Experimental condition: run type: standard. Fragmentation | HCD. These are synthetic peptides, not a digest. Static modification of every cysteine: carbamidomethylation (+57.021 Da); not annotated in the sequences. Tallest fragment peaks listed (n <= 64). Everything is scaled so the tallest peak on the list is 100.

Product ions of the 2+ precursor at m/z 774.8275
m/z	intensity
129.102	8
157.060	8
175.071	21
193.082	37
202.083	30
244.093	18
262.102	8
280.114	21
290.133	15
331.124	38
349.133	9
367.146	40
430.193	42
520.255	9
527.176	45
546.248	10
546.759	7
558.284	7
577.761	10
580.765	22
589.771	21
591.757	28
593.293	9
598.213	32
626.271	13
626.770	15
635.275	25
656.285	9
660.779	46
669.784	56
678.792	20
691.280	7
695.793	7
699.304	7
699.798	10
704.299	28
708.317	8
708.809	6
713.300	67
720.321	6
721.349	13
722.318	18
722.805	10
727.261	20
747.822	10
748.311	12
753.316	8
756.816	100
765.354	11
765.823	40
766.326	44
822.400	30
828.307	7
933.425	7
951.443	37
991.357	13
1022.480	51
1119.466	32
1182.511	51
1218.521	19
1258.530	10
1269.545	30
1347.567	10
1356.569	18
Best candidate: NSEVKYTEACSSSS 99%
Elemental formula: C61H97N17O28S | Intensity explained: 69% | Bond coverage: 11 of 13 | Precursor neutral mass: 1547.640 Da
Peak assignments:
193.082: y2
280.114: y3
367.146: y4
527.176: y5
598.213: y6
727.261: y7
828.307: y8
991.357: y9
1119.466: y10
1218.521: y11
1347.567: y12
202.083: b2
331.124: b3
430.193: b4
558.284: b5
721.349: b6
822.400: b7
951.443: b8
1022.480: b9
1182.511: b10
591.757: b10^2
1269.545: b11
635.275: b11^2
1356.569: b12
678.792: b12^2
175.071: y2-H2O
262.102: y3-H2O
349.133: y4-H2O
708.809: y13-H2O^2
933.425: b8-H2O
626.271: b11-H2O^2
669.784: b12-H2O^2
713.300: b13-H2O^2
765.823: prec-H2O^2
626.770: b11-H2O^2+i
766.326: prec-H2O^2+i